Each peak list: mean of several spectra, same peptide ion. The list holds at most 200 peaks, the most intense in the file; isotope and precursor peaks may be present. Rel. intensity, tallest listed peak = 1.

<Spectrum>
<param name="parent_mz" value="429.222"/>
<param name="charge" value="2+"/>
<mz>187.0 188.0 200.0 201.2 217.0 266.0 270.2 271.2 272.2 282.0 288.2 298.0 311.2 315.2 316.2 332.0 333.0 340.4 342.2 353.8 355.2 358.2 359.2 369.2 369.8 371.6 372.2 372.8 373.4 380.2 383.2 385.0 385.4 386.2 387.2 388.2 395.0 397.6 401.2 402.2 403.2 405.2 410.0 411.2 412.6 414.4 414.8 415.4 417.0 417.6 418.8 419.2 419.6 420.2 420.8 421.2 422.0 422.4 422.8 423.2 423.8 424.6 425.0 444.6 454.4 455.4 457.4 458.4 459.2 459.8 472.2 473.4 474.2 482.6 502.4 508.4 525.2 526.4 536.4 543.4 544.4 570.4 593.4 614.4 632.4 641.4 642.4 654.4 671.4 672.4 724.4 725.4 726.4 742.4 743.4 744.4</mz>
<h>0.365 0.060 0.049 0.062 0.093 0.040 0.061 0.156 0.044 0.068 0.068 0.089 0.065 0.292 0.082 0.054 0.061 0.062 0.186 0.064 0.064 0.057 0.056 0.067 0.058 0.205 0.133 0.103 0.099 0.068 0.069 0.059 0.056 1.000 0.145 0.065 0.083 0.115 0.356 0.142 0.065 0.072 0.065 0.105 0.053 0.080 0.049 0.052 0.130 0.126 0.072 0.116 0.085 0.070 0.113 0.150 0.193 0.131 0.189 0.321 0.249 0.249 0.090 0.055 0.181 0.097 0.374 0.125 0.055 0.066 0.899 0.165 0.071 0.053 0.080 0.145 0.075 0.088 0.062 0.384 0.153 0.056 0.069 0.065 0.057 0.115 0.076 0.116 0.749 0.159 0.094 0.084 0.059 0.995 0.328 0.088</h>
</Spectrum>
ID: SEALAAQAP (high)
PTMs: none; Calculated mass: 856.4290 Da; Bond coverage: 7 of 8
Peak labels: y(4) 386.2, b(8) 742.4, b(5) 472.2, b(7) 671.4, b(6) 543.4, y(5) 457.4, y(2) 187.0, b(4) 401.2, b(8) 13C 743.4, y(3) 315.2, b(5) 13C 473.4, b(7) 13C 672.4, b(6) 13C 544.4, y(4) 13C 387.2, y(5) 13C 458.4, y(7) 641.4, b(8)-H2O 724.4, b(2) 217.0, b(6)-H2O 525.2, b(4)-H2O 383.2, b(3) 288.2, y(4)-NH3 369.2, b(3)-H2O 270.2, y(6) 570.4

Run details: The sample was obtained from Danio rerio. Fragmentation = CID. MS2 resolution: low (0.5 m/z tolerance).